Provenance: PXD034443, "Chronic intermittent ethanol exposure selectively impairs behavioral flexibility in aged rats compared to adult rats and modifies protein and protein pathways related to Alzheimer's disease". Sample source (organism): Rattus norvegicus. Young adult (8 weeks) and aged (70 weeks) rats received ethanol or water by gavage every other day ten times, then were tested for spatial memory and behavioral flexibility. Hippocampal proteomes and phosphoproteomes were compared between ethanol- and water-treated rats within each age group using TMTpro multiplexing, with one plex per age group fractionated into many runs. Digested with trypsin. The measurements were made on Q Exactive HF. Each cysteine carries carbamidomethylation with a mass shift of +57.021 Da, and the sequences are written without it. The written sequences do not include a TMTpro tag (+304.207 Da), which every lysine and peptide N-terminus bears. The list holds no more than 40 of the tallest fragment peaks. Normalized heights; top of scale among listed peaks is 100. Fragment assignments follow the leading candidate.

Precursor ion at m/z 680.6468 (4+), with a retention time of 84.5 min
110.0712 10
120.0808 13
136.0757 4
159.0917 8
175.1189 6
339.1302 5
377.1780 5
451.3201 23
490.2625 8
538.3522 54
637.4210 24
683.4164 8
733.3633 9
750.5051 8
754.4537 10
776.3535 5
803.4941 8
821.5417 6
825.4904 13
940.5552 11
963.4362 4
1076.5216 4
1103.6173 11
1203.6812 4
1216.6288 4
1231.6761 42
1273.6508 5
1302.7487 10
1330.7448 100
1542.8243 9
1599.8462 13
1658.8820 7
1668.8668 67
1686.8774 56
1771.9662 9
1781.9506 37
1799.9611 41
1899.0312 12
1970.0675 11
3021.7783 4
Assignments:
451.3201 → y1 +K
538.3522 → y2 +S
637.4210 → y3 +V
750.5051 → y4 +L
821.5417 → y5 +A
803.4941 → b5
940.5552 → b6 +H
1103.6173 → b7 +Y
1231.6761 → b8 +Q
1330.7448 → b9 +V
1542.8243 → b11 +PD
1599.8462 → b12 +G
1686.8774 → b13 +S
1799.9611 → b14 +L
1899.0312 → b15 +V
1970.0675 → b16 +A
1668.8668 → b13-H2O
1781.9506 → b14-H2O
1203.6812 → a8
1302.7487 → a9
1658.8820 → a13
1771.9662 → a14
110.0712 → H immonium
136.0757 → Y immonium
Putative peptide: LNTVAHYQVPDGSLVALVSK
How sure: almost certain
Mods: only the fixed ones | Formula: C111[13C]14H205N27[15N]4O35 | Calculated mass: 2718.5565 Da | Backbone bonds with an ion: 14 of 19 | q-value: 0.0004 | Observed mass: 2718.558 Da